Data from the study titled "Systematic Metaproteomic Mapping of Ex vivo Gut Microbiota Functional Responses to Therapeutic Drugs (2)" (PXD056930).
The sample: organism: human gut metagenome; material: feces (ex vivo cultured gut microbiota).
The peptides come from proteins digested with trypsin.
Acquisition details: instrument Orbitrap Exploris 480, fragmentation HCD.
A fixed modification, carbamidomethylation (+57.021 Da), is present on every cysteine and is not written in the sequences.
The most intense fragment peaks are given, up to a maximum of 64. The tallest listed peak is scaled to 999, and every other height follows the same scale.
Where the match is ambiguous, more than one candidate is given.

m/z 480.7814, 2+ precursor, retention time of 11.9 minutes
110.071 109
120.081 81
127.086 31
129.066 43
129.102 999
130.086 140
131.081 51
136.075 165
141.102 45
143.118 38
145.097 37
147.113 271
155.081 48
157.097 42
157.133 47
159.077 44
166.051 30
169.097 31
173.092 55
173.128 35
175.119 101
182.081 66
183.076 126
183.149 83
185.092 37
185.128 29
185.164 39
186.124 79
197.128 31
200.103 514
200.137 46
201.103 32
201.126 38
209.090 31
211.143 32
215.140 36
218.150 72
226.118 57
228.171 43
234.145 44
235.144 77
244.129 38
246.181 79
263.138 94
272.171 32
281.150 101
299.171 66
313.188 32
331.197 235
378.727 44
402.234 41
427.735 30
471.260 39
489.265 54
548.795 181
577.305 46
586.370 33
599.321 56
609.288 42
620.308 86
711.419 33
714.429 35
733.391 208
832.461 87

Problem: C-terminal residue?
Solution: K = lysine.

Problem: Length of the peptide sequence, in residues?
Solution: Number of residues: 9.

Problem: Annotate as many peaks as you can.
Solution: 129.102 -> y1-H2O, 130.086 -> y1-NH3, 147.113 -> y1, 211.143 -> b2-NH3, 228.171 -> b2, 234.145 -> y2, 313.188 -> y3-H2O, 331.197 -> y3, 402.234 -> y4, 471.260 -> y5-H2O, 489.265 -> y5, 620.308 -> y6, 733.391 -> y7, 832.461 -> y8

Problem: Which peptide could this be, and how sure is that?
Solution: {"KVIMSAPSK": "99%"}

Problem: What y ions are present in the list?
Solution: y1, y2, y3, y4, y5, y6, y7 and y8.

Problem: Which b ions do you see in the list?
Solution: b2.

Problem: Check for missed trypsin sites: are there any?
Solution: Uncut after K1; total 1.

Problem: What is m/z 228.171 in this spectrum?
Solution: At m/z 228.171: b2, corresponding to the first 2 residues (KV), charge 1+.